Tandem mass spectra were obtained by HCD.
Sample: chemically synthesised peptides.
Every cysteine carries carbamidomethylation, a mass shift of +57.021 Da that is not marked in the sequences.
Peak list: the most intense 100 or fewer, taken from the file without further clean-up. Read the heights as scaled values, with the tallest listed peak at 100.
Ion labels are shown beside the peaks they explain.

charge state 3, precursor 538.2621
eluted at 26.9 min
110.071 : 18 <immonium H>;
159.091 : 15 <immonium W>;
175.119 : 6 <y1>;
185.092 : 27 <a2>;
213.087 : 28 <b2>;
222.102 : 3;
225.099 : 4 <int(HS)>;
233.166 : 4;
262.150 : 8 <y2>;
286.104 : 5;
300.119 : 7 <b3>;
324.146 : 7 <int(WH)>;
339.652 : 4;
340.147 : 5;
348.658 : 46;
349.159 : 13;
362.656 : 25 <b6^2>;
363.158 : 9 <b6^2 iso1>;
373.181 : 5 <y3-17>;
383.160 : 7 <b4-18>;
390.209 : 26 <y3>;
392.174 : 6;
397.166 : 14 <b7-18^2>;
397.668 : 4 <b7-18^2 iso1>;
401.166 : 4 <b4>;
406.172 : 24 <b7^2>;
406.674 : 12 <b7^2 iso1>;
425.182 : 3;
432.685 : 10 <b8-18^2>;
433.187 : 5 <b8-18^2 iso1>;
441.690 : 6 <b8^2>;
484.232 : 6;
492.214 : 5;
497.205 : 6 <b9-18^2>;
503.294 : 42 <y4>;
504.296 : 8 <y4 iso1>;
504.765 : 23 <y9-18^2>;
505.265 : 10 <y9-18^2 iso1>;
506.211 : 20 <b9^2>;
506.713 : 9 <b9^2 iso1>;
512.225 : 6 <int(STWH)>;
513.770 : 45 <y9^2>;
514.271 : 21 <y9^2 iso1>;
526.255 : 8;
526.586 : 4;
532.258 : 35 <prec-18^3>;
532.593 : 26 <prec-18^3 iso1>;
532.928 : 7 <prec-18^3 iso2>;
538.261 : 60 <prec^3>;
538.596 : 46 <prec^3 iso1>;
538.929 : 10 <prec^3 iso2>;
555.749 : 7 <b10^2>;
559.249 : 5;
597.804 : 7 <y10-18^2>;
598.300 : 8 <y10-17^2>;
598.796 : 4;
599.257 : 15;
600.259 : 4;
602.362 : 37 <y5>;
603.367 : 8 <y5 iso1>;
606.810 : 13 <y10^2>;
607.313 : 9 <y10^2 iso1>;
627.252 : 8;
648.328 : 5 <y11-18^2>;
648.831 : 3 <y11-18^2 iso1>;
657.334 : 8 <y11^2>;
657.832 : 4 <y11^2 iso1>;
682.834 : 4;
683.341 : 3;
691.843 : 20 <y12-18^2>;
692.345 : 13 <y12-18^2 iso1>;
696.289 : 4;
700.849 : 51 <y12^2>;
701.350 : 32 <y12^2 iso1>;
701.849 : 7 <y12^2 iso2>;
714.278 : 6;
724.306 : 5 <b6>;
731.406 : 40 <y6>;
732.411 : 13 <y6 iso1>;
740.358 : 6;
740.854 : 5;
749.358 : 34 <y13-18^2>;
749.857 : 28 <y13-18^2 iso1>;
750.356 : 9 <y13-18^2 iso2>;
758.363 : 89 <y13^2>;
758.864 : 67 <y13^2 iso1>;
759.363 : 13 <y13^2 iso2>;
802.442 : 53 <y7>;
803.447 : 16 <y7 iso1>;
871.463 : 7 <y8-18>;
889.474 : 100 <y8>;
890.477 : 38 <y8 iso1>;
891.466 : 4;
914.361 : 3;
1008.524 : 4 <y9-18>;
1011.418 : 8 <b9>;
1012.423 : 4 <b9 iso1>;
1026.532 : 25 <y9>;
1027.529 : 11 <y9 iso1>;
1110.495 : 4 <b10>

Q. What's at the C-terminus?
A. Arginine, written R.

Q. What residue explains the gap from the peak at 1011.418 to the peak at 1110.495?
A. The interval measures 99.077 and matches valine (V), residue mass 99.068.

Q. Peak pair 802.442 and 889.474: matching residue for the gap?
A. The separation is 87.032, consistent with serine (S) at residue mass 87.032.

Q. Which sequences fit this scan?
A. PDSTWHSAEVIQSR (prob. 99%)

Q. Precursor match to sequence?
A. The calculated m/z comes out at 538.2620, for an error of +0.2 ppm.

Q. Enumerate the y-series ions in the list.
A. y1, y2, y3, y4, y5, y6, y7, y8, y9, y10, y11, y12 and y13.

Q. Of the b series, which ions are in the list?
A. b2, b3, b4, b6, b7, b8, b9 and b10.